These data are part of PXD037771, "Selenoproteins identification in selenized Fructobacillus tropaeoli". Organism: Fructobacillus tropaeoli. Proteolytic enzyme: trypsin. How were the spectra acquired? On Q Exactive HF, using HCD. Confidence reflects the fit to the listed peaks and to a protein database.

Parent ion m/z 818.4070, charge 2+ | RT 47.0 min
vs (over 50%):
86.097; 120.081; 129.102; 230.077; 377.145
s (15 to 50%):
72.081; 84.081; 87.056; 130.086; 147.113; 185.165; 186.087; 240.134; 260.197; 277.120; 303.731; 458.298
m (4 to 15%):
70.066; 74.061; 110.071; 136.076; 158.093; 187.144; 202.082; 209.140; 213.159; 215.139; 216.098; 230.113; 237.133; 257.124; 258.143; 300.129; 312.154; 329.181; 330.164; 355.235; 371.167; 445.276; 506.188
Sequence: NDFEKPMDLTNAIK
Confidence: 90%
Modified residues: none; Formula: C71H114N18O24S; Calculated mass: 1634.7974 Da; Precursor mass error: +1.2 ppm; Matched intensity: 78%; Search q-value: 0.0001; Protein's organism: Fructobacillus tropaeoli; Neutral mass: 1634.799 Da
Assigned peaks: imm(P) = 70.07, imm(T) = 74.06, imm(K-NH3) = 84.08, imm(L/I) = 86.10, a(1) = 87.06, imm(F) = 120.08, y(1)-H2O = 129.10, y(1)-NH3 = 130.09, y(1) = 147.11, internal NA-CO = 158.09, internal NA = 186.09, internal LT-CO = 187.14, a(2) = 202.08, internal LT = 215.14, internal TN = 216.10, b(2) = 230.08, internal EK-H2O = 240.13, internal EK = 258.14, y(2) = 260.20, internal FE = 277.12, internal DLT-H2O = 312.15, internal LTN = 329.18, internal DLT = 330.16, b(3) = 377.15, y(4) = 445.28, b(4) = 506.19